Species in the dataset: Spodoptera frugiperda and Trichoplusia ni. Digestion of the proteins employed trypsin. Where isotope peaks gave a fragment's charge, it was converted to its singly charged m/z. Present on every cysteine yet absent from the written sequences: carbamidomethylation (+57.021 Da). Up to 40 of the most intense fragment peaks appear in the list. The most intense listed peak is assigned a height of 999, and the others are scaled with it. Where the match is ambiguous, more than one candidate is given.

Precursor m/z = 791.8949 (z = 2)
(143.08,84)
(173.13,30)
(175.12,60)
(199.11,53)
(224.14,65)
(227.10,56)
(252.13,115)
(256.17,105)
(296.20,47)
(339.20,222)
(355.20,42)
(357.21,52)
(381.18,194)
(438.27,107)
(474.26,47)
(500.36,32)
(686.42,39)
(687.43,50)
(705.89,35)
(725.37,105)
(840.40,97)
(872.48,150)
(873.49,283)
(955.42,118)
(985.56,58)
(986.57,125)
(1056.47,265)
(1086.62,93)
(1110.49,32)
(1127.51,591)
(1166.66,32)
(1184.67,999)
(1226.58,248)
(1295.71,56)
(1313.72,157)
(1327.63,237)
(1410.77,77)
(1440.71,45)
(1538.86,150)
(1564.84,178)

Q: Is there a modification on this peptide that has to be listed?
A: Yes, specifically carbamylation on the N-terminus.

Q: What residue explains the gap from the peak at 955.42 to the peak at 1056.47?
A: The spacing comes out at 101.05. That corresponds to threonine (T), residue mass 101.05.

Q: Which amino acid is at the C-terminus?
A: That is arginine (R).

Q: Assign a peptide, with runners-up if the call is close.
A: (carb)-VLTVATDDNHGLER, highly likely

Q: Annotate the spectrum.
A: 175.12 (y1 +R), 474.26 (y4 +GLE), 725.37 (y6 +NH), 840.40 (y7 +D), 955.42 (y8 +D), 1056.47 (y9 +T), 1127.51 (y10 +A), 1226.58 (y11 +V), 1327.63 (y12 +T), 1440.71 (y13 +L), 143.08 (b1 +(carb)-V), 256.17 (b2 +L), 357.21 (b3 +T), 339.20 (b3-H2O), 438.27 (b4-H2O)

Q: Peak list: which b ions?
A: b1, b2 and b3.

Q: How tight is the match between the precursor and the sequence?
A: The m/z should be 791.8946 in theory, so the error is +0.3 ppm.

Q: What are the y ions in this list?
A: y1, y4, y6, y7, y8, y9, y10, y11, y12 and y13.

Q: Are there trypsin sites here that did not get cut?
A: Zero.